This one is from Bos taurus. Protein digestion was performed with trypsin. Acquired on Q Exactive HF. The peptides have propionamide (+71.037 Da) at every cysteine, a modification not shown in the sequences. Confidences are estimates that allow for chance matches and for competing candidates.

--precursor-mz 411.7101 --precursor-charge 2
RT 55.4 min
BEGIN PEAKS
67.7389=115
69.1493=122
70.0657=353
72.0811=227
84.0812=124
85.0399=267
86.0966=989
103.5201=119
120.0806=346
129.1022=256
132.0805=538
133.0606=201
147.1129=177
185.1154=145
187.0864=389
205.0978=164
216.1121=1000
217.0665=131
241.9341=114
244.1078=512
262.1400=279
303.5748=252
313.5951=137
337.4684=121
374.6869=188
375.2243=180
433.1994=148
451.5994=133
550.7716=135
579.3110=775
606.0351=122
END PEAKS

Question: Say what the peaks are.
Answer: 147.11 -> y1 +K; 262.14 -> y2 +D; 375.22 -> y3 +L; 579.31 -> y5 +GF; 244.11 -> b2 +GW; 129.10 -> y1-18; 374.69 -> y6-17^2; 216.11 -> a2; 205.10 -> GF internal; 84.08 -> K-17 immonium; 86.10 -> L/I immonium; 120.08 -> F immonium

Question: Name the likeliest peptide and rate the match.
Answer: GWGFLDK - 98%

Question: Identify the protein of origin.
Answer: Carboxylic ester hydrolase (CES3, F1MI11), residues 357 to 363.

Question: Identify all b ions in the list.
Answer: b2.

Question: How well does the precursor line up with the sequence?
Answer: The theoretical value, m/z 411.7109, yields a relative error of -1.9 ppm.